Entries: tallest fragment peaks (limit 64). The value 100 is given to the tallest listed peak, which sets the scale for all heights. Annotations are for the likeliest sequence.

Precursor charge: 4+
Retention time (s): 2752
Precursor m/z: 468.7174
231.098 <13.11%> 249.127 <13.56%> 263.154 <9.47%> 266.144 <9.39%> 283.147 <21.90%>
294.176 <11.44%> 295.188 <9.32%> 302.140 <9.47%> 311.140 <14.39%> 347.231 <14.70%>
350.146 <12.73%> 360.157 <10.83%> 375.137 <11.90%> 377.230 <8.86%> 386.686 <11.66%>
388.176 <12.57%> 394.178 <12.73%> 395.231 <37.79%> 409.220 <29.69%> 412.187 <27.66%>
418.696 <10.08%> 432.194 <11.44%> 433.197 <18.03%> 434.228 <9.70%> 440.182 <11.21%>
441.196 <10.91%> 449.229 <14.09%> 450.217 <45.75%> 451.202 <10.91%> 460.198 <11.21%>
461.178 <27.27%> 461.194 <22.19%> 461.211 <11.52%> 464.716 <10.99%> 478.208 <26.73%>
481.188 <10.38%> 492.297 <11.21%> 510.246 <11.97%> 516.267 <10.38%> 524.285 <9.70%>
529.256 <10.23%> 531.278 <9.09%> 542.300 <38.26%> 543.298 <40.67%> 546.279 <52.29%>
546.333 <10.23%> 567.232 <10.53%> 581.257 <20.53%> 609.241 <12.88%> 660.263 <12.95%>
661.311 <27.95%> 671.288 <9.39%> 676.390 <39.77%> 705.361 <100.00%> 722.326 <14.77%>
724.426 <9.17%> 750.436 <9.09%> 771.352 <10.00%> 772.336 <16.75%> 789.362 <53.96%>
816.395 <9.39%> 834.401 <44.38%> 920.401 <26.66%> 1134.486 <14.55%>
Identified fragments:
- 409.220: y3
- 546.279: y4
- 661.311: y5
- 789.362: y6
- 920.401: y7
- 510.246: y8++
- 1134.486: y9
- 478.208: b4
- 529.256: y4-NH3
- 771.352: y6-H2O
- 772.336: y6-NH3
- 460.198: b4-H2O
- 461.178: b4-NH3
- 375.137: internal MQD
Ranking:
* [Gln->pyro-Glu]-QQTHM[Oxidation]LDVMQDHFSR - 0.50
* [Gln->pyro-Glu]-QQTHMLDVM[Oxidation]QDHFSR - 0.40
Same sequence; the site is what is uncertain.
Precursor neutral mass: 1870.840 Da

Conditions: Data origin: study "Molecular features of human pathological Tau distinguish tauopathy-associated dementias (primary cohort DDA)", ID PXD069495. The origin of the sample is Homo sapiens. Sample conditions: material: cerebral cortex; clinical group: chronic traumatic encephalopathy; extract: sarkosyl-insoluble fraction. Digestion was done with trypsin. Data were collected on timsTOF Pro.